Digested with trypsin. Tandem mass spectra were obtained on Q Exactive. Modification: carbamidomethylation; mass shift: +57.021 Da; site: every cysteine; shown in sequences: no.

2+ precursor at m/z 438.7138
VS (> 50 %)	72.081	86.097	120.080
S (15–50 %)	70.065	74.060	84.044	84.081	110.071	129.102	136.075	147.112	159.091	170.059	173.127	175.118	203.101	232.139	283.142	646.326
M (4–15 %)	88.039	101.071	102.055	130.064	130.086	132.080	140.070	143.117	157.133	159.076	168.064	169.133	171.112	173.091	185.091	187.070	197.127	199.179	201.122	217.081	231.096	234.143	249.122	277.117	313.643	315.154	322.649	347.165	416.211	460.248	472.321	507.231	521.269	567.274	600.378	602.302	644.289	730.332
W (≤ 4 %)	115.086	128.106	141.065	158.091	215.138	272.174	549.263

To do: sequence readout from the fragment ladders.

A precursor at m/z 438.7138 with charge 2+ means a neutral mass of 875.413 Da.

Stepping through the y ions from the C-terminus, beginning from water plus a proton (19.018):
y1 175.118: +156.100 = R
y2 232.139: +57.021 = G
y3 347.165: +115.026 = D
y4 460.248: +113.083 = L/I
y5 646.326: +186.078 = W
Intact peptide (MH+) less the final y ion: 230.09 = a gap, perhaps E + T, or M + V

Putting the steps together: {230.09}WLDGR. This is not a full sequence. L is written for L/I.

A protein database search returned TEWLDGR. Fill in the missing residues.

- TE: calculated 230.090, observed 230.09
Peptide mass: 875.414 Da (calculated).

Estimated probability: 0.99
Assigned peaks: y1 +R 175.118, y2 +G 232.139, y3 +D 347.165, y4 +L 460.248, y5 +W 646.326, b2 +TE 231.096, y1-NH3 158.091, y5-NH3^2+ 315.154, a1 74.060, a2 203.101, Imm-E-H2O 84.044, Imm-L/I 86.097, Imm-D 88.039, Imm-E 102.055, Imm-W 159.091